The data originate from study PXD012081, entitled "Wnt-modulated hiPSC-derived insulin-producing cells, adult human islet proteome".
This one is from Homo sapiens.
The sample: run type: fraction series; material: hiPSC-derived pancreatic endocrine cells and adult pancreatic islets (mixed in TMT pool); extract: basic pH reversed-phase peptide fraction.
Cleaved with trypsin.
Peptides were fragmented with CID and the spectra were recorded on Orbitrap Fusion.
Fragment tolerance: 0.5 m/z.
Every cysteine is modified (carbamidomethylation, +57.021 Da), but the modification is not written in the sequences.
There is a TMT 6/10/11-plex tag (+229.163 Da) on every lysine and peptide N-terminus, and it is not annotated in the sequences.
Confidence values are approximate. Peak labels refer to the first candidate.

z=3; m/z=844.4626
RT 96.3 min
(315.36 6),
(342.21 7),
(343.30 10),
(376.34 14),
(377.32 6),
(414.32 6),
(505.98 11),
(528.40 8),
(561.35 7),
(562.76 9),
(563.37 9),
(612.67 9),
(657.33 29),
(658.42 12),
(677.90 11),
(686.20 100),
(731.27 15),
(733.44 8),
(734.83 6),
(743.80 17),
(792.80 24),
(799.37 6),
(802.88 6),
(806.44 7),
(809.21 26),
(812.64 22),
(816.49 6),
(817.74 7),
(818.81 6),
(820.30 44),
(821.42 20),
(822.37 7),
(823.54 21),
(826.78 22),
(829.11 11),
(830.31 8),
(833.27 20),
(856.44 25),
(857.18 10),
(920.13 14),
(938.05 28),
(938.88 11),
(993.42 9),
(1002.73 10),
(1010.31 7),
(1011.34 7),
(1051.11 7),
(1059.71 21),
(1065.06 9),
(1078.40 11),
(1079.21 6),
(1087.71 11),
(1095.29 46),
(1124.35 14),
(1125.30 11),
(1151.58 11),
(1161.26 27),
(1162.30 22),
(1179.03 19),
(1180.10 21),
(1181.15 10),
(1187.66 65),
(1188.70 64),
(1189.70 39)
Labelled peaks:
a(1): 315.36
b(1): 343.30
y(1): 376.34
b(2): 414.32
y(4)^2+: 505.98
b(3): 528.40
y(5)^2+: 562.76
b(4): 657.33
b(4) M+1: 658.42
y(7)^2+: 686.20
y(2): 733.44
y(8)^2+: 743.80
b(5): 820.30
b(5) M+1: 821.42
y(10)^2+: 856.44
y(11)^2+: 938.05
y(12)^2+: 1002.73
y(13)^2+: 1059.71
b(14)^2+: 1078.40
y(14)^2+: 1095.29
Call: IANEYPEDFVNYNKK
Confidence: very strong
Molecular formula: C108[13C]12H182N23[15N]3O33; Mass error: -0.7 ppm; Cleavages seen: 11 of 14; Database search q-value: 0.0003; Neutral mass: 2530.366 Da